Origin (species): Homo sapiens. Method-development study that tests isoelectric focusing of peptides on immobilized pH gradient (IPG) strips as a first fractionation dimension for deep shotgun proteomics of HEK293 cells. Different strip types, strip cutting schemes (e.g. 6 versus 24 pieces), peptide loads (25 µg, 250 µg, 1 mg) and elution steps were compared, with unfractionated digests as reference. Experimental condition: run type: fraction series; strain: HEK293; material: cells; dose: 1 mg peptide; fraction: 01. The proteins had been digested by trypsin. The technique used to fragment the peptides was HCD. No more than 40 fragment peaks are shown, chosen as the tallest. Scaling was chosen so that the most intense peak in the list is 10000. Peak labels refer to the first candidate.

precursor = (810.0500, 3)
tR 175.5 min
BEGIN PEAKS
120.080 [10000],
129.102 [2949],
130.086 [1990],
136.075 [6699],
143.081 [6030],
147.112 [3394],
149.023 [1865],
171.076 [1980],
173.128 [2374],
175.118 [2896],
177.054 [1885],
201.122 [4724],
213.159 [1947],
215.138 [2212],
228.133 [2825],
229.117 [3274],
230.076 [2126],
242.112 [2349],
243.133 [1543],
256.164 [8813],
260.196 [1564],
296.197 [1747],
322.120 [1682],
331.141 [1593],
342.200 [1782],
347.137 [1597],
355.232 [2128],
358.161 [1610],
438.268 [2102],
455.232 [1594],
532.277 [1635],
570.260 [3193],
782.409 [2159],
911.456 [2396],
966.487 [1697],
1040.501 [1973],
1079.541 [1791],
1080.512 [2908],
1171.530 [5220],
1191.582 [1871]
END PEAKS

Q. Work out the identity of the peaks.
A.
129.102: y1-H2O+
130.086: y1-NH3+
143.081: b1+
147.112: y1+
256.164: b2+
342.200: int(ELV)
355.232: b3+
358.161: int(VEE)
438.268: b4-H2O+
455.232: y4+
570.260: y5+
782.409: y7+
911.456: y8+
1040.501: y9+
1171.530: y10+

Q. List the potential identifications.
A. {"[+43.0058]-VLVTVEEDDTIMEELVDNHGK": "99%"}

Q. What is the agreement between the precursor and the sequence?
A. m/z (calc) = 810.0565; error = -8.0 ppm.

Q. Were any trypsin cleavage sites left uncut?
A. No.

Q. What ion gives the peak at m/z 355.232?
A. The m/z 355.232 peak is b3+, meaning the first 3 residues (VLV), charge 1+.